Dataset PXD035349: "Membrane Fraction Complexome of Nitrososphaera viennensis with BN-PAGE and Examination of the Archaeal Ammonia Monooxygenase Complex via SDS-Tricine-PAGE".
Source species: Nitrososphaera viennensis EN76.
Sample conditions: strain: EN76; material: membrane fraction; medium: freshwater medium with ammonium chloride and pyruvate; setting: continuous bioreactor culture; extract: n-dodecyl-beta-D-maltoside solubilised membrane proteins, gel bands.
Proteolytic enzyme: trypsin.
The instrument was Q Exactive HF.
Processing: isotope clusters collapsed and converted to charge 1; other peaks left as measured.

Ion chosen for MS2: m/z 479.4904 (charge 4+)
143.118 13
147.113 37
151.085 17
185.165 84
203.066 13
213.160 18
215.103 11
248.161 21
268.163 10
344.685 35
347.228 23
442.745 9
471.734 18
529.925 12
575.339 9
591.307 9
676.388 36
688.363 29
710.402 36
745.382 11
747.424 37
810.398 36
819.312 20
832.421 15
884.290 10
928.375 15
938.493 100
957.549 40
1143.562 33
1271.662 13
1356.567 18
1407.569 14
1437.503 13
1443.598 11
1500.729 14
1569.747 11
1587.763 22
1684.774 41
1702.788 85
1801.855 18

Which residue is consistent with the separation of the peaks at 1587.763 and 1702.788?
The match is aspartate (D): gap 115.025, residue mass 115.027.

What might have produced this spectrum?
LVDSDNKSGDHATLDSIK
Certainty: confident, 99%

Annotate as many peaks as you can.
{"y1 +K": 147.113, "y3 +SI": 347.228, "y5 +LD": 575.339, "y6 +T": 676.388, "y7 +A": 747.424, "y8^2 +H": 442.745, "y11 +SGD": 1143.562, "y12 +K": 1271.662, "y14 +DN": 1500.729, "y15 +S": 1587.763, "y15^3": 529.925, "y16 +D": 1702.788, "y17 +V": 1801.855, "b2 +LV": 213.160, "y15-H2O": 1569.747, "y16-H2O": 1684.774, "a2": 185.165, "internal DS": 203.066, "internal VD": 215.103}